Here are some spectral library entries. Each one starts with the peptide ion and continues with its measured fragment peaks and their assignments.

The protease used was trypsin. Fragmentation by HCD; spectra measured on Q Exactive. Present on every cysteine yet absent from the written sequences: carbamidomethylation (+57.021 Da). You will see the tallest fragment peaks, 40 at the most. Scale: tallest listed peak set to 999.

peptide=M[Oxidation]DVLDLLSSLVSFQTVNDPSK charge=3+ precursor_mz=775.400
173.13  129 internal LS-CO
201.12  929 internal LS
207.11  215 internal SF-CO
229.12  266 internal LD
234.14  147 y2
235.11  164 internal SF
248.16  138
263.07  330 b2
276.13  134 internal FQ
298.14  308 b3-CH4SO
316.15  159
331.20  999 y3
362.14  632 b3
408.71  330
443.22  136 internal QTVN
446.23  156 y4
475.22  127 b4
477.73  160
560.27  447 y5
564.28  190
590.25  284 b5
659.34  258 y6
675.34  127 a6
679.31  219
703.33  741 b6
760.38  551 y7
816.42  338 b7
826.38  532
871.42  229 y8-NH3
885.44  132 b8-H2O
888.44  274 y8
954.46  255
972.47  185 b9-H2O
1012.48  135
1035.51  382 y9
1069.50  350
1105.52  127 y10-NH3
1122.54  888 y10
1221.61  345 y11
1232.56  198
Confidence: very strong